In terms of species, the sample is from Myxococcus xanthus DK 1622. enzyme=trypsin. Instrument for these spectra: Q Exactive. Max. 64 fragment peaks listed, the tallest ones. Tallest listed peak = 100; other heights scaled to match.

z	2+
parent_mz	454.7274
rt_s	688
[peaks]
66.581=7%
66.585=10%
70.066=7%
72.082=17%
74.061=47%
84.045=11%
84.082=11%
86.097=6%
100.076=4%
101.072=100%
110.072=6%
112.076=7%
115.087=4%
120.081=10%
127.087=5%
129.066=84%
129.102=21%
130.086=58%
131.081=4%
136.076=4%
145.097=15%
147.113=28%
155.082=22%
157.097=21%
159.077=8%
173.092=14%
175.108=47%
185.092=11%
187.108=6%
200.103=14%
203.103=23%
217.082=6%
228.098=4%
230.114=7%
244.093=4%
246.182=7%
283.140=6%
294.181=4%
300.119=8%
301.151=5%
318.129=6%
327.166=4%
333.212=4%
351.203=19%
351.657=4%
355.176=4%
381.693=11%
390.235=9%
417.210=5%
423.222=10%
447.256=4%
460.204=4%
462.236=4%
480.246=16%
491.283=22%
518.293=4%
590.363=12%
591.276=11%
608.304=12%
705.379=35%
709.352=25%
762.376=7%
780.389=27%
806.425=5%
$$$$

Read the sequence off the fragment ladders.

Taking the precursor at m/z 454.7274 with its charge of 2+, we get a neutral mass of 907.440 Da.

With water plus a proton (19.018) as the starting point, the y ladder from the C-terminus reads:
y1 147.113: +128.095 = K
y2 294.181: +147.068 = F
y3 351.203: +57.022 = G
y4 480.246: +129.043 = E
y5 608.304: +128.058 = Q
y6 709.352: +101.048 = T
y7 780.389: +71.037 = A
From the final y ion to the whole peptide (MH+): 128.06 = perhaps Q, or A + G (order unknown)

From a start of one proton (1.007), the b ions read from the N-terminal end:
b ion 129.066: +128.059 = perhaps Q, or A + G (order unknown)
b ion 200.103: +71.037 = A
b ion 301.151: +101.048 = T

From these steps alone: [128.059]ATQEGFK.

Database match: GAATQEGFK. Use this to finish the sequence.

128.059 = GA (calculated 128.059)
Total: 907.440 Da calculated, 907.440 Da from the precursor.

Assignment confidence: 0.99
Labelled peaks: a2 101.072, b2 129.066, y1-NH3 130.086, immonium T 74.061, y1 147.113, y7 780.389, y6 709.352, int(AT-H2O) 155.082, y1-H2O 129.102, y3 351.203, y4 480.246, int(AT-CO) 145.097, int(AT) 173.092, b3 200.103, y5 608.304, y7-H2O++ 381.693, y5-NH3 591.276, immonium K-NH3 84.082, immonium E-H2O 84.045, immonium F 120.081, y7-H2O 762.376, int(TQ) 230.114, b4-H2O 283.140, b4 301.151, y8-H2O++ 417.210, y2 294.181, y4-H2O 462.236, y6++ 355.176
Probably co-isolated: TTDVTGSVK [z=2] - b2 203.103, y2 246.182, b3 318.129, y3 333.212, y4 390.235, y5 491.283, y7 705.379, y8 806.425